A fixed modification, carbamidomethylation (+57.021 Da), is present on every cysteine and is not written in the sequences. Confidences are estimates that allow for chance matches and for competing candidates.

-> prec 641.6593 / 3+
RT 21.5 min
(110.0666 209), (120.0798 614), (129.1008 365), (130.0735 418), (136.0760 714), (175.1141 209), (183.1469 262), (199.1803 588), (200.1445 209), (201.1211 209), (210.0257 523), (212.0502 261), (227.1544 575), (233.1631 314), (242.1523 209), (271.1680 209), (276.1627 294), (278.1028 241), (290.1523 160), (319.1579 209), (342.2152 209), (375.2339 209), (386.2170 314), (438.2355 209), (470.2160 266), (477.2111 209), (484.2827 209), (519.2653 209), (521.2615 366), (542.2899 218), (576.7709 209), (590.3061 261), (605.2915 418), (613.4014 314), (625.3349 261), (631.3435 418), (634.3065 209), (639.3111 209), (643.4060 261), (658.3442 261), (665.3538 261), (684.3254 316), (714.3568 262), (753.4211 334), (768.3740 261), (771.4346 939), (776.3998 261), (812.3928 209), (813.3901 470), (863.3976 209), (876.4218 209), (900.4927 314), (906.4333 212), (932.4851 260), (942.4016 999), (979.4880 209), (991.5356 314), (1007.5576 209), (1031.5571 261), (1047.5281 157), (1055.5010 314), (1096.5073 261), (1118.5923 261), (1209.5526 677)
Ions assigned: y(3) +GDK 319.1579, y(5) +TT 521.2615, y(6) +Y 684.3254, y(8) +EE 942.4016, y(9) +I 1055.5010, y(10) 2+ +P 576.7709, y(11) +G 1209.5526, y(11) 2+ 605.2915, b(8) 771.4346, b(8)-H2O 753.4211, a(2) 199.1803, imm Y 136.0760
Sequence: IILSDTAGPIEEYTTGDK
Probability: 90%
Bonds covered: 7 of 17
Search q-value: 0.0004

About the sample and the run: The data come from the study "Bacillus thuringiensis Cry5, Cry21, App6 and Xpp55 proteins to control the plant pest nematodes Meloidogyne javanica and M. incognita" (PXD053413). The sample analysed here came from Bacillus thuringiensis. The proteins underwent trypsin digestion. Acquisition instrument: TripleTOF 6600.